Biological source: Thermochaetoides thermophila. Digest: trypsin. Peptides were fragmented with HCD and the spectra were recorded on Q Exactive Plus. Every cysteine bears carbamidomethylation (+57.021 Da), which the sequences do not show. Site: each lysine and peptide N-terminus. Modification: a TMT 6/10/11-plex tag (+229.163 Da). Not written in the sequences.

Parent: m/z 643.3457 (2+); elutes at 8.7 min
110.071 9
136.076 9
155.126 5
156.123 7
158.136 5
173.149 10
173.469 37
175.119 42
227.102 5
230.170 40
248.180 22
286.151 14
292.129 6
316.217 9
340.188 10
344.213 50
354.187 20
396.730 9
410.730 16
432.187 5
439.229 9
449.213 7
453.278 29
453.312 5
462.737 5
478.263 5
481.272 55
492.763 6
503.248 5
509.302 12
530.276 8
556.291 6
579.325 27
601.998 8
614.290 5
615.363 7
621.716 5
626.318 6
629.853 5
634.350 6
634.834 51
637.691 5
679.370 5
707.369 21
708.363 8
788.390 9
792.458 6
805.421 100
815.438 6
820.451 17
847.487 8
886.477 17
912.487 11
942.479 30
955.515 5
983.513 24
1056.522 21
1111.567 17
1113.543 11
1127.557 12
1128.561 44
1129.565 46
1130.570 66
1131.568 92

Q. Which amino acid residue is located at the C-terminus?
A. That is arginine (R).

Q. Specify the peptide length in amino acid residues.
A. It contains 8 residues.

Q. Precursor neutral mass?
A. The calculation (m/z − 1.00728) × 2 returns 1284.677 Da.

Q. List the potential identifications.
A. NHPELYQR 0.99

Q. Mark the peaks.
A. 175.119 -> y1, 579.325 -> y4, 708.363 -> y5, 805.421 -> y6, 942.479 -> y7, 344.213 -> b1, 481.272 -> b2, 707.369 -> b4, 354.187 -> b4^2, 820.451 -> b5, 410.730 -> b5^2, 983.513 -> b6, 1111.567 -> b7, 556.291 -> b7^2, 286.151 -> y2-NH3, 449.213 -> y3-NH3, 788.390 -> y6-NH3, 462.737 -> y7-H2O^2, 316.217 -> a1, 453.278 -> a2, 679.370 -> a4, 792.458 -> a5, 955.515 -> a6, 634.834 -> precursor-NH3^2, 227.102 -> PE internal, 292.129 -> YQ internal, 340.188 -> PEL internal, 503.248 -> PELY internal, 110.071 -> immonium H, 136.076 -> immonium Y, 230.170 -> cleaved tag

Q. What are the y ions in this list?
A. y1, y4, y5, y6 and y7.